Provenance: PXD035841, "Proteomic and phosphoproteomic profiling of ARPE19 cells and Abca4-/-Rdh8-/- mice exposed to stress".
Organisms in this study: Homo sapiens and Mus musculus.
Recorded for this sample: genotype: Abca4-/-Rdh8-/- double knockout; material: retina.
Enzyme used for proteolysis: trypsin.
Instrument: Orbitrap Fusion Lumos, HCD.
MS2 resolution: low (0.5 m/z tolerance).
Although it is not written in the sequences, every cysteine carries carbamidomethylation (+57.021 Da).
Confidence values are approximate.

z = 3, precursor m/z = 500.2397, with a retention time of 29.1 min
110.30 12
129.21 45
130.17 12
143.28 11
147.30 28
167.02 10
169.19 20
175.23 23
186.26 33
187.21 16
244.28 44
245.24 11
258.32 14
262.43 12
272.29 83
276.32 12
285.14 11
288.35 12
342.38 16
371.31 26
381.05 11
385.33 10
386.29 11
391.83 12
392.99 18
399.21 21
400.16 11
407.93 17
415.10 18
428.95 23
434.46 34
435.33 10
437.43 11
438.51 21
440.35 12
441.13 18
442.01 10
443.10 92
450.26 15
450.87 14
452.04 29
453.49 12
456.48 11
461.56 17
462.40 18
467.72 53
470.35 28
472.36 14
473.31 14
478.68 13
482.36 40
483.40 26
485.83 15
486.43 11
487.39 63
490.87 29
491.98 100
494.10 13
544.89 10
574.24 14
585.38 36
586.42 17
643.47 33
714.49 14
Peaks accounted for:
y1 175.23
y2 272.29
y3 386.29
y4 473.31
y9 2+ 486.43
b3 399.21
a3 371.31
Likeliest peptide: WDPETGRSPSNPR
Assignment confidence: 80%
Could also be: EEEVSQPRGPNEK (15%)